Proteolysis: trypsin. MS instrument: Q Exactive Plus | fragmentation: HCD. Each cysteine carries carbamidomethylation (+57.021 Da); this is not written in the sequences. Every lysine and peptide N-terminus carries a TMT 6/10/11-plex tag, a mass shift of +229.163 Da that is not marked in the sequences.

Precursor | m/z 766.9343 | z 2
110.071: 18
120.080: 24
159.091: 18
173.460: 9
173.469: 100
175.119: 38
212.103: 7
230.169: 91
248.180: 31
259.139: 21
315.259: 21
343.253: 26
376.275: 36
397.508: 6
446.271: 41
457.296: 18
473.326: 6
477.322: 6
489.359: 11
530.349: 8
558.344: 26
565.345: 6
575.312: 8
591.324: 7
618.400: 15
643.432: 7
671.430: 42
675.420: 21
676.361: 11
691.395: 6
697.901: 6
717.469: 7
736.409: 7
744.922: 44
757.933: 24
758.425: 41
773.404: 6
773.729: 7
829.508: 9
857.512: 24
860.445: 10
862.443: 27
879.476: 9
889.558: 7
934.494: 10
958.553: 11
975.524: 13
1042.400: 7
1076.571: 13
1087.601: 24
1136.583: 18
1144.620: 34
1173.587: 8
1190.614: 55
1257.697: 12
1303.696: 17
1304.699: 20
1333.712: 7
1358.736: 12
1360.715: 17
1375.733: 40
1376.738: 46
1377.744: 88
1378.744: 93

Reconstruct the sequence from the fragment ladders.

Precursor m/z = 766.9343, charge = 2+, neutral mass = 1531.854 Da.

y-ion ladder, read starting at the C-terminus, from H2O plus a proton (19.018):
y1 175.119: +156.101 = R
y? 446.271: +271.152 = a gap (residues unknown)
y? 575.312: +129.041 = E
y? 676.361: +101.049 = T
y? 862.443: +186.082 = W
y? 975.524: +113.081 = L/I
y? 1076.571: +101.047 = T
y? 1190.614: +114.043 = N
Mass difference, last y ion to MH+: 342.25 = L/I with the terminal +229.16

The b series goes from the N-terminus, and its starting value is a proton (1.007):
b1 343.253: +342.246 = L/I with the terminal +229.16
b2 457.296: +114.043 = N
b3 558.344: +101.048 = T
b4 671.430: +113.086 = L/I
b5 857.512: +186.082 = W
b6 958.553: +101.041 = T
b7 1087.601: +129.048 = E
b8 1144.620: +57.019 = G
b9 1257.697: +113.077 = L/I
Remaining mass between the last b ion and MH+ - H2O: 257.15 = perhaps R + T (order unknown)

Joining the ladders at b 1257.697 and y 175.119: 101.05 = T

With a calculated mass of 1531.856 Da, LNTLWTEGLTR is the matched peptide. The mass differences alone cannot distinguish L from I.

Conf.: 0.99
Assigned peaks:
175.119  y1
446.271  y4
575.312  y5
676.361  y6
862.443  y7
975.524  y8
1076.571  y9
1190.614  y10
343.253  b1
457.296  b2
558.344  b3
671.430  b4
857.512  b5
958.553  b6
1087.601  b7
1144.620  b8
1257.697  b9
259.139  y2-NH3
1173.587  y10-NH3
315.259  a1
530.349  a3
643.432  a4
829.508  a5
757.933  precursor-H2O²⁺
758.425  precursor-NH3²⁺
159.091  imm W
230.169  whole tag